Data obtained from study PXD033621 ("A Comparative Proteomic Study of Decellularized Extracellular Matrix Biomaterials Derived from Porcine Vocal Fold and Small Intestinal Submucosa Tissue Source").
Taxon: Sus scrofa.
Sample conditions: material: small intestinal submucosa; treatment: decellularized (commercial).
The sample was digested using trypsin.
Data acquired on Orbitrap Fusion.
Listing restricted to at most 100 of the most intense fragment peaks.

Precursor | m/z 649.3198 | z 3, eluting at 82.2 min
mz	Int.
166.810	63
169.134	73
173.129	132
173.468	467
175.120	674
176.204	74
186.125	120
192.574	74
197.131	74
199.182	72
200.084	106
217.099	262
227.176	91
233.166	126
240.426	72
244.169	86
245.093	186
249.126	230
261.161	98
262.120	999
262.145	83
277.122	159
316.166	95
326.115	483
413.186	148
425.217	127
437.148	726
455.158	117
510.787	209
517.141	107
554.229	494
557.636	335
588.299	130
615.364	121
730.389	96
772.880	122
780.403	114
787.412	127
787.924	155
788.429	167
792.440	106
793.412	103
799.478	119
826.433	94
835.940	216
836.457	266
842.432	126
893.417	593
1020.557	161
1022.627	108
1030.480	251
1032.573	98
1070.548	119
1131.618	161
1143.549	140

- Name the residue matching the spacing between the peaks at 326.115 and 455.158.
  It works out to 129.043, which fits glutamate (E) (residue mass 129.043).

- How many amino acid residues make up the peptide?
  Residues: 16.

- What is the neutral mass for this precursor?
  The calculation (m/z − 1.00728) × 3 returns 1944.938 Da.

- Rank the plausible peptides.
  FNVNNTILHPEIVEC(triox)R
Certainty: 90%

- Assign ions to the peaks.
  {"175.12": "y1", "199.18": "internal IL-CO", "227.18": "internal IL", "245.09": "b2-NH3", "262.12": "b2", "326.12": "y2", "437.15": "y3-H2O", "455.16": "y3", "554.23": "y4", "893.42": "y7", "1030.48": "y8", "1143.55": "y9"}

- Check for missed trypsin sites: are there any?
  None were missed.

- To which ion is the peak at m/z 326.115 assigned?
  Identity of m/z 326.115: y2 - the last 2 residues (CR), charge 1+.